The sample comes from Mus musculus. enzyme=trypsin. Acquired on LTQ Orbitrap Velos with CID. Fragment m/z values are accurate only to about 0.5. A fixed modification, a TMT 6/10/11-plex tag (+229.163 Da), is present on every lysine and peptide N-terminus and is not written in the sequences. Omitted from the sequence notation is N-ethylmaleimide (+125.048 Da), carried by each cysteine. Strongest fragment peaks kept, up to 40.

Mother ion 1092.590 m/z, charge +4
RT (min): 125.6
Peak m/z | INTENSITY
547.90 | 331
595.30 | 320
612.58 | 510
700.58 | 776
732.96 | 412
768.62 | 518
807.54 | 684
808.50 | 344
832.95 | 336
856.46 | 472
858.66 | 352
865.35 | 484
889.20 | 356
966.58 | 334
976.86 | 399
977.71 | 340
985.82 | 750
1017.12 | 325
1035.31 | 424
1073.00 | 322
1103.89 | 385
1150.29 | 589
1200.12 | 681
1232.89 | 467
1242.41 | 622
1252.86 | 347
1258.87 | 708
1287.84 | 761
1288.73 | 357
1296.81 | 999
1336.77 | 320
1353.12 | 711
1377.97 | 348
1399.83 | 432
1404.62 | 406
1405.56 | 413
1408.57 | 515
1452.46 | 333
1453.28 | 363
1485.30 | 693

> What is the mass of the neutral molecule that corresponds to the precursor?
The expression (m/z − 1.00728) × 4 evaluates to 4366.331 Da.

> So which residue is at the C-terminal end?
Residue: arginine (R).

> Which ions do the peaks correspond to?
856.46 (y8+), 1399.83 (y11+), 1035.31 (y17++), 1103.89 (y18++), 1353.12 (y22++), 1452.46 (y24++), 595.30 (b3+), 966.58 (b6+), 547.90 (b7++), 612.58 (b8++), 1336.77 (b9+), 732.96 (b10++), 768.62 (b11++), 889.20 (b13++), 1150.29 (b17++), 1377.97 (b21++)

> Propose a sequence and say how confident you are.
LHDEEIQELQAQIQEQHVQIDVDVSKPDLTAALR, confident

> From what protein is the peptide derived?
Vimentin (Vim, P20152), residues 237 to 270.

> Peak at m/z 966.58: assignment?
The peak at m/z 966.58 is the ion b6+, which here means the first 6 residues (LHDEEI), charge 1+.

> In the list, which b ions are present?
b3, b6, b7, b8, b9, b10, b11, b13, b17 and b21.